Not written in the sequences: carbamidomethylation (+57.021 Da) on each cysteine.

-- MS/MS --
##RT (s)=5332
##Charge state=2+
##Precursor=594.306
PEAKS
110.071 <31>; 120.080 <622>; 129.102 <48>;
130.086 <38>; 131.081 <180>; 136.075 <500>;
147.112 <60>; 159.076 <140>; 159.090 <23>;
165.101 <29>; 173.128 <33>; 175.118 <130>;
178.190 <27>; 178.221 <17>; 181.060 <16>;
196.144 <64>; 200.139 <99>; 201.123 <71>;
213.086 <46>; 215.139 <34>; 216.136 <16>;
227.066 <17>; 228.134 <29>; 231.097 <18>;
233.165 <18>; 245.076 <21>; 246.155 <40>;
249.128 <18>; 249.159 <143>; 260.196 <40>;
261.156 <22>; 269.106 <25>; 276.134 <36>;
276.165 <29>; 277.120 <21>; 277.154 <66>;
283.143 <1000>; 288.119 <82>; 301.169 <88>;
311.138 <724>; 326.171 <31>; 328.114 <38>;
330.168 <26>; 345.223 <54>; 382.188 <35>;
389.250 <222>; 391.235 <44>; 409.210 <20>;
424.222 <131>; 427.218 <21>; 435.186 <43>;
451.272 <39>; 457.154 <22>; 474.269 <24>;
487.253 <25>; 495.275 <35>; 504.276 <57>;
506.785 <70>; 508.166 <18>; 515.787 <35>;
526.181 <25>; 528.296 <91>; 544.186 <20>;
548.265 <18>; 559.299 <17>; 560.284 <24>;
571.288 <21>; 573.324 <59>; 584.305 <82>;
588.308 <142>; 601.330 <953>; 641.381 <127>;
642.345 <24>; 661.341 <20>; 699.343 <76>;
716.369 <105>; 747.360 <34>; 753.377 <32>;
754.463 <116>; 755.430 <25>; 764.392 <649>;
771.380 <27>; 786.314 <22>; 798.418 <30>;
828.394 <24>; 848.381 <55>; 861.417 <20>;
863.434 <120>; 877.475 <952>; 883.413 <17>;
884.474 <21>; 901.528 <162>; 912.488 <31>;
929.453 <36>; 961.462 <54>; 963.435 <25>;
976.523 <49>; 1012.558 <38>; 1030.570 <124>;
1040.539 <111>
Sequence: FYLYPDITR
Confidence: 99%
Share of listed intensity explained: 65% | Cleavages seen: 8 of 8 | Protein: Sodium- and chloride-dependent taurine transporter (SLC6A6, P31641) | Location: 276-284 | Organism: Homo sapiens | Order not fixed by the main ion series: none
Fragment matches:
120.08 → F immonium
136.08 → Y immonium
175.12 → y1+
213.09 → internal-PD
215.14 → internal-IT
249.16 → internal-YL-CO
276.17 → y2+
277.15 → internal-YL
283.14 → a2+
301.17 → y5++
311.14 → b2+
326.17 → internal-PDI
330.17 → internal-DIT
389.25 → y3+
424.22 → b3+
427.22 → internal-PDIT
487.25 → y4-NH3+
504.28 → y4+
584.31 → y5-NH3+
601.33 → y5+
747.36 → y6-NH3+
764.39 → y6+
877.48 → y7+
1040.54 → y8+
Probable second peptide in the scan: EDTESLEIFQNEVAR, charge 3, m/z 593.95; its peaks: b2+ 245.08, y2+ 246.16, y3+ 345.22, y4+ 474.27, y5+ 588.31, y6+ 716.37, y7+ 863.43, y8+ 976.52

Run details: The biological material was derived from Homo sapiens. Conditions of this sample: material: retinal pigment epithelium, organelle-enriched fraction; clinical group: early AMD (Minnesota Grading System stage 2). Proteolysis: trypsin. Tandem mass spectra were obtained on Orbitrap Fusion Lumos.